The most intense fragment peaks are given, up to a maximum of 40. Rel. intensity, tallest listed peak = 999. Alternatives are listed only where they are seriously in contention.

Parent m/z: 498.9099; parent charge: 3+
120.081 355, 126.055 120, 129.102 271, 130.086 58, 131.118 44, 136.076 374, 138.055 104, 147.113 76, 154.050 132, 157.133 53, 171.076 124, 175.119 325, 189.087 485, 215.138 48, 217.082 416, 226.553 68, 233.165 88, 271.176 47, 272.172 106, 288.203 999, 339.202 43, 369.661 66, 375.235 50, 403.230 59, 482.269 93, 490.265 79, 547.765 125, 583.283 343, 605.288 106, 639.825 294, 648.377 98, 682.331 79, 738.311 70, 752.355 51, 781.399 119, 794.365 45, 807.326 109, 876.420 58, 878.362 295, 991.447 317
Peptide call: SEIASGRFEDDIR - very high
Modified residues: none
Elemental formula: C62H99N19O24
Monoisotopic mass: 1493.7110 Da
Mass error: -2.1 ppm
Intensity explained: 51%
Protein match: Cobalamin binding protein (Ferpe_1994, H9UEU9)
Organism: Fervidobacterium pennivorans
Measured neutral mass: 1493.708 Da
Specificity: one end was not made by the enzyme
Order taken from the database: S1-E2, S5-R7, F8-D10
Peak identities: imm. F = 120.08 | y1 = 175.12 | a2 = 189.09 | b2 = 217.08 | y2-NH3 = 271.18 | y2 = 288.20 | y3 = 403.23 | y9^2 = 547.77 | y10^2 = 583.28 | y11^2 = 639.83 | y6 = 794.37

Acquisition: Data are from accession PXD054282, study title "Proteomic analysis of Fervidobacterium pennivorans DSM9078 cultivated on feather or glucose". The sample was obtained from Fervidobacterium pennivorans DSM 9078. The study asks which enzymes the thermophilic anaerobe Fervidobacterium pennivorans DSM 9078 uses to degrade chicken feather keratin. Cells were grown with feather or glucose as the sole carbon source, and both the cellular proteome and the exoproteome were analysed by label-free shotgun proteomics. Experimental condition: strain: DSM 9078; genome: CP003260. Digestion protease: trypsin. Which instrument? Orbitrap Exploris 480.